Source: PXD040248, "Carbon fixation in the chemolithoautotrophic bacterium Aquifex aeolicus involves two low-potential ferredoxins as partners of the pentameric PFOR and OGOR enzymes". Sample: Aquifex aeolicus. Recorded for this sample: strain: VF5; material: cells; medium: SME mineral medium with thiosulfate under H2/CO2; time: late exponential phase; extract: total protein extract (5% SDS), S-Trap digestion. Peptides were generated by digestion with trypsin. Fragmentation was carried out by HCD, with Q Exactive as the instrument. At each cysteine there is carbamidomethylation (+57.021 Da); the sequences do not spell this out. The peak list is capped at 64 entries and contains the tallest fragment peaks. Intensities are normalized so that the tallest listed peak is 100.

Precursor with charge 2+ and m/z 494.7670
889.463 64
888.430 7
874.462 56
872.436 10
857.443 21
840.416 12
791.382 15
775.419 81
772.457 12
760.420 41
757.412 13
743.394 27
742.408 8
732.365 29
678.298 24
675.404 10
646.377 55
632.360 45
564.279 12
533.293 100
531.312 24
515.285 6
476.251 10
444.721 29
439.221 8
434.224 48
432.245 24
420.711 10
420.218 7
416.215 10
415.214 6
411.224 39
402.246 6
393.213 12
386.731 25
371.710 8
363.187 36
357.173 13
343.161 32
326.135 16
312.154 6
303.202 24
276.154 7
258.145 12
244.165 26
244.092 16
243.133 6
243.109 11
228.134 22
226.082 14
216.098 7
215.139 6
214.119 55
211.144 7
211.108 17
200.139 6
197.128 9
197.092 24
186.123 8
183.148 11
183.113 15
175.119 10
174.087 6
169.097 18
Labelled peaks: 276.154 is y2 +EK | 363.187 is y3 +S | 434.224 is y4 +A | 533.293 is y5 +V | 646.377 is y6 +I | 775.419 is y7 +E | 889.463 is y8 +N | 214.119 is b2 +VN | 343.161 is b3 +E | 258.145 is y2-H2O | 416.215 is y4-H2O | 515.285 is y5-H2O | 757.412 is y7-H2O | 872.436 is y8-NH3 | 197.092 is b2-NH3 | 326.135 is b3-NH3 | 439.221 is b4-NH3 | 186.123 is a2 | 215.139 is int. EI-CO | 216.098 is int. NE-CO | 226.082 is int. NE-H2O | 243.133 is int. EI | 244.092 is int. NE
Possible sequences:
1. VNEIVASEK (confidence 0.99)
Modified residues: none
Molecular formula: C42H73N11O16
Monoisotopic mass: 987.5237 Da
Error: -4.3 ppm
Taxon: Aquifex aeolicus
Precursor neutral mass: 987.519 Da
Residues whose order the peaks leave open: E8-K9
Likely also present: INQTVEGVK, 2+, precursor 494.28. Ions: 228.134 is b2 | 303.202 is y3 | 432.245 is y4 | 531.312 is y5 | 632.360 is y6 | 760.420 is y7 | 874.462 is y8